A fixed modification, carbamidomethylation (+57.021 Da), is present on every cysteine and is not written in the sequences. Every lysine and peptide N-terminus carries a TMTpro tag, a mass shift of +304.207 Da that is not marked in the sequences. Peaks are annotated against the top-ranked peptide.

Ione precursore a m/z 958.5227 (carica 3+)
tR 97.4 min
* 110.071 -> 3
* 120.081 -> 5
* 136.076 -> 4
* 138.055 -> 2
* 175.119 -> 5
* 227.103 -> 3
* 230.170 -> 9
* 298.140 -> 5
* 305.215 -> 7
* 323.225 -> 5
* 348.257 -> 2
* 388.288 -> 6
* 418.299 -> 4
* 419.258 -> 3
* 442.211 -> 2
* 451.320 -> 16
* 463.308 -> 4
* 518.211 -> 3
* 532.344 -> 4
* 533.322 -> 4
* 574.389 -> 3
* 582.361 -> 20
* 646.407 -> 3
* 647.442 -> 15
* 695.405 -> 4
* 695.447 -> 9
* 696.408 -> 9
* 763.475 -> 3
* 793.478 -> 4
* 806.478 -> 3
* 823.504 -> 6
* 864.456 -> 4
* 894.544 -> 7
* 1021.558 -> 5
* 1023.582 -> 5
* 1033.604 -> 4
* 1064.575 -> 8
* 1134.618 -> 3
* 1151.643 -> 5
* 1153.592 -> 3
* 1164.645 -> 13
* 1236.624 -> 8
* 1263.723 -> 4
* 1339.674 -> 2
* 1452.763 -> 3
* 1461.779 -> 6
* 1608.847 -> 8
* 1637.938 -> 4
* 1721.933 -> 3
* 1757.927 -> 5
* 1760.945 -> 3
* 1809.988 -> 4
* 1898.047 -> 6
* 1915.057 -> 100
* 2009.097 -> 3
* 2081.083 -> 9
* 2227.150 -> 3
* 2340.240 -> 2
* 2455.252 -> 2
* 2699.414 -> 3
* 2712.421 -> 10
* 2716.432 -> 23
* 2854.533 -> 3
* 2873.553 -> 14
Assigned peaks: y1 175.119 | y8 864.456 | y10 1064.575 | y12 1236.624 | y17 2081.083 | b1 418.299 | b2 533.322 | b3 646.407 | b4 793.478 | b9 1637.938 | b11 1809.988 | prec 2873.553 | immonium F 120.081 | whole tag 305.215
Candidates:
- IDIFPAKEN(deam)GDLSPFSGTSLR	high
Mods: deamidation on N9; Molecular formula: C117[13C]14H207N27[15N]4O40; Calculated monoisotopic mass: 2872.5468 Da; Cleavages seen: 8 of 20; From protein: 1-phosphatidylinositol 4,5-bisphosphate phosphodiesterase gamma-1 (Plcg1, P10686); Species: Rattus norvegicus

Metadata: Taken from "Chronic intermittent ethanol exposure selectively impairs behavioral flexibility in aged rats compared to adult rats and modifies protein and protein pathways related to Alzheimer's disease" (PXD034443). The sample was sourced from Rattus norvegicus. Recorded for this sample: material: hippocampus; time: young adult (8 weeks old at start); tmt mix: ethanol gavage and water gavage rats; fraction: 8. Cleavage enzyme: trypsin. The mass spectrometer used for acquisition was Q Exactive HF.